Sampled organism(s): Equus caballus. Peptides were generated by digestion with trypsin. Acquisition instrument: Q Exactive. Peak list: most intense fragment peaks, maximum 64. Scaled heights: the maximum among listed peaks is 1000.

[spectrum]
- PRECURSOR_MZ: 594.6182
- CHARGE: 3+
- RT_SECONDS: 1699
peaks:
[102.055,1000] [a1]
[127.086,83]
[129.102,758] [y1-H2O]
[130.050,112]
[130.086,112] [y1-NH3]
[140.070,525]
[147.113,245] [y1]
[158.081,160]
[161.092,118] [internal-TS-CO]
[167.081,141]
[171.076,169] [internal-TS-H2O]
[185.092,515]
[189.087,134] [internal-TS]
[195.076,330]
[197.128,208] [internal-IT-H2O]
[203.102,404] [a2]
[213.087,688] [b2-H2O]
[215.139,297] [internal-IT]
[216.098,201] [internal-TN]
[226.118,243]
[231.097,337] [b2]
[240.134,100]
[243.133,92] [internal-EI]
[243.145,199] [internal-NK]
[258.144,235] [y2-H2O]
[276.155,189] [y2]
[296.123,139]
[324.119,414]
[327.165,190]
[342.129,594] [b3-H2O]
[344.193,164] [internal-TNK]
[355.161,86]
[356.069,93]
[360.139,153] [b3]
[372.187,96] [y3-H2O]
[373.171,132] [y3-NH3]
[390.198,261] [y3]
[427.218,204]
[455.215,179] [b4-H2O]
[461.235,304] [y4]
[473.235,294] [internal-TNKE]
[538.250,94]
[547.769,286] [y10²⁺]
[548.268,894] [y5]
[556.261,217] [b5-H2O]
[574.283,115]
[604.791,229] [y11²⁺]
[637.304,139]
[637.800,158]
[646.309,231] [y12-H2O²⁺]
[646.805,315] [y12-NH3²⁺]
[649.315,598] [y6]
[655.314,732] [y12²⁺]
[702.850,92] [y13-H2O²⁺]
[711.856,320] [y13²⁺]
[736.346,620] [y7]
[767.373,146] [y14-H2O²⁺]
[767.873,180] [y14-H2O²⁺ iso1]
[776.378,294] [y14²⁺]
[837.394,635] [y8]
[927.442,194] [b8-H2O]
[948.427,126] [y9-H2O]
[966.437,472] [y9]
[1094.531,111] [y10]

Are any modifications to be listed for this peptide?
No modification to report.

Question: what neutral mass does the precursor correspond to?
Mass (neutral) 1780.833 Da, computed as (m/z − 1.00728) × 3.

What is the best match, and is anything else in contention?
ETEITNKETSTSANEK (99%)

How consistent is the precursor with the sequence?
m/z calculated: 594.6182. Resulting error: +0.1 ppm.

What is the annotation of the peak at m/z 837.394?
The signal at m/z 837.394 corresponds to y8, namely the last 8 residues (TSTSANEK), charge 1+.

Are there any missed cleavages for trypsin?
Cleavage did not occur after K7; the total is 1.